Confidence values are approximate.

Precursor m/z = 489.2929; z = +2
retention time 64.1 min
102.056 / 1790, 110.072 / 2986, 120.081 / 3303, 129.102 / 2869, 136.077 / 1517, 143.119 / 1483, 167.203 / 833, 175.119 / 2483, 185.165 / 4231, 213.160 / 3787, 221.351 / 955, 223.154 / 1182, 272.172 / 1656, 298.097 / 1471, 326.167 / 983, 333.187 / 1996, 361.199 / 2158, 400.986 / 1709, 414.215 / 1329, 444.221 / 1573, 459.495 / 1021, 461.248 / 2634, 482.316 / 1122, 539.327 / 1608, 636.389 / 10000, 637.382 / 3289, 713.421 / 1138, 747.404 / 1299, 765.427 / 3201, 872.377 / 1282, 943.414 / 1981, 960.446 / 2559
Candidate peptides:
- VLEPGPLPR (firm, 99%)
Formula: C45H76N12O12
Calculated monoisotopic mass: 976.5706 Da
Error: +0.7 ppm
Cleavages seen: 5 of 8
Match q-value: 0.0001
Explained peaks:
ion	m/z
y1	175.119
y2	272.172
y5	539.327
y6	636.389
y7	765.427
b2	213.160
a2	185.165
imm E	102.056
Probably mixed in: ERQEAEEAKEALLQASR, 4+, precursor 490.25. Ions: y3 333.187, y4 461.248, b7 872.377, b8 943.414

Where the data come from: The origin of the sample is Mus musculus. Digestion enzyme: trypsin. Fragmentation by HCD; spectra measured on Orbitrap Exploris 480.